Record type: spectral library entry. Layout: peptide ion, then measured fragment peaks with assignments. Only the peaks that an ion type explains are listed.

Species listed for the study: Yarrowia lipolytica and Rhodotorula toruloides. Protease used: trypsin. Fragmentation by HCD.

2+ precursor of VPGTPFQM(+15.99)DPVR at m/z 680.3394
120.079,84 immonium F;155.081,57 internal-PG;169.132,94 a2;175.117,60 y1;197.127,43 b2;238.118,56 internal-PGT-H2O;
256.127,166 internal-PGT;327.201,71 a4;337.185,55 b4-H2O;355.196,231 b4;371.238,412 y3;503.243,340 y8++;
544.762,93 y9-H2O++;553.767,74 y9++;598.806,126 y11-CH4SO++;621.800,134 y11-H2O++;630.805,999 y11++;633.306,54 y5;
648.340,247 precursor-CH4SO++;671.332,290 precursor-H2O++;761.362,87 y6;941.483,307 y8-CH4SO;989.438,140 b9;1005.480,893 y8;
1099.549,94 y10-CH4SO;1163.550,272 y10
Assignment confidence: 0.99

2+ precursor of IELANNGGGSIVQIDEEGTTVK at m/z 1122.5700
215.137,162 a2;243.133,535 b2;299.172,130 internal-LAN;347.229,129 y3;356.217,303 b3;427.254,106 b4;
505.296,286 y5;541.297,137 b5;634.343,207 y6;655.339,182 b6;763.384,328 y7;878.407,902 y8;
991.485,570 y9;1001.499,151 y20++;1102.520,327 y10-NH3;1113.550,141 precursor-H2O++;1119.548,986 y10;1125.579,157 b12;
1218.614,999 y11;1331.690,259 y12;1418.740,257 y13;1475.749,292 y14;1532.775,275 y15;1589.804,738 y16;
1703.835,311 y17;1800.836,119 y18-NH3;1817.879,286 y18
Assignment confidence: 0.99

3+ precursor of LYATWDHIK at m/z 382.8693
110.070,71 immonium H;129.101,38 y1-H2O;130.085,54 y1-NH3;136.075,999 immonium Y;145.096,118 internal-AT-CO;147.112,75 y1;
159.091,112 immonium W;173.091,74 internal-AT;207.112,295 internal-YA-CO;223.154,51 internal-HI-CO;235.107,108 internal-YA;249.159,322 a2;
251.149,87 internal-HI;253.092,86 internal-DH;260.196,63 y2;277.154,46 b2;341.170,67 y5-NH3++;349.684,52 y5++;
366.177,63 internal-DHI;391.202,68 y6-H2O++;397.255,166 y3;400.208,159 y6++;426.721,57 y7-H2O++;435.726,62 y7++;
439.172,139 internal-WDH;512.283,205 y4;540.219,91 internal-TWDH;552.256,60 internal-WDHI;680.351,46 y5-H2O;698.361,382 y5;
781.398,35 y6-H2O;799.408,348 y6;852.436,45 y7-H2O;870.445,141 y7
Assignment confidence: 0.99

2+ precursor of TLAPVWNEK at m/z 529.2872
147.112,23 y1;169.097,21 internal-AP;187.144,871 a2;197.129,35 b2-H2O;215.139,699 b2;268.166,26 b3-H2O;
286.177,174 b3;386.704,471 y6++;390.199,46 y3;422.223,197 y7++;497.248,22 internal-PVWN;576.280,186 y4;
626.296,41 internal-PVWNE;675.346,90 y5;755.369,19 y6-NH3;772.400,999 y6;825.422,23 y7-H2O;843.436,748 y7
Assignment confidence: 0.99